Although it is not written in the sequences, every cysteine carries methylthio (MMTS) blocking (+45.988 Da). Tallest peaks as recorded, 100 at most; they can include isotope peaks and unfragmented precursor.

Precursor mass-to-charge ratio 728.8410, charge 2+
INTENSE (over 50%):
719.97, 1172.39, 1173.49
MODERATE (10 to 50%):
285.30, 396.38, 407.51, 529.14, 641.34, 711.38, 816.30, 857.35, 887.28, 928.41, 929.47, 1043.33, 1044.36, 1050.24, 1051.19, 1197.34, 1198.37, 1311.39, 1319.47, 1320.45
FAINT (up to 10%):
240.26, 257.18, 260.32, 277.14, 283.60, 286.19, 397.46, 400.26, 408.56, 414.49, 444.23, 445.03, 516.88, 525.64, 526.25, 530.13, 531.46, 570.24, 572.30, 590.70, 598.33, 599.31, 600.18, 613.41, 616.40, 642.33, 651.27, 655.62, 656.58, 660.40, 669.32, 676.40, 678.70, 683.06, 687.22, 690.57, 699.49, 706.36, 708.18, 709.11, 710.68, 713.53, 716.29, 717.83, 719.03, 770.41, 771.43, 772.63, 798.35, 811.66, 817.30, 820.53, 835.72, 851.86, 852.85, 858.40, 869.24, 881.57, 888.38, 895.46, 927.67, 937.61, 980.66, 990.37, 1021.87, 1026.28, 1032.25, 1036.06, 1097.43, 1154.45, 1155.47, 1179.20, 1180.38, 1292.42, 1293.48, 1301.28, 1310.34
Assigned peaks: 1172.39: y10+ | 719.97: prec-H2O++ | 1173.49: y10+ isotope | 285.30: b2+ | 1319.47: y11+ | 1043.33: y9+ | 928.41: y8+ | 1320.45: y11+ isotope | 1050.24: b9+ | 1197.34: b10+ | 887.28: b8+ | 529.14: b4+ | 857.35: y7+ | 641.34: y5+ | 1044.36: y9+ isotope | 1051.19: b9+ isotope | 929.47: y8+ isotope | 1198.37: b10+ isotope | 816.30: b7+ | 1311.39: b11+ isotope | 1310.34: b11+ | 888.38: b8+ isotope | 1154.45: y10-H2O+ | 257.18: a2+ | 600.18: b5+ | 770.41: y6+ | 570.24: y4+ | 858.40: y7+ isotope | 260.32: y2+ | 798.35: b7-H2O+ | 687.22: b6+ | 1032.25: b9-H2O+ | 530.13: b4+ isotope | 642.33: y5+ isotope | 572.30: a5+ | 771.43: y6+ isotope | 817.30: b7+ isotope
Rank 1: HFEDASEAYFIK
Confidence in the match: very high
Other possibilities: n/a
Modifications: none
Formula: C68H93N15O21
Monoisotopic mass: 1455.6670 Da
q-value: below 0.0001
Species: Bemisia tabaci

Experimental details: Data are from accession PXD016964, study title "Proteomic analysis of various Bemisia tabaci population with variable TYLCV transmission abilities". Taxon: Bemisia tabaci. Experimental condition: material: whole adult insects; medium: cotton seedlings. The peptides result from digestion with trypsin. Instrument used: LTQ Orbitrap Velos. Low-resolution MS/MS; allow 0.5 m/z on fragment masses.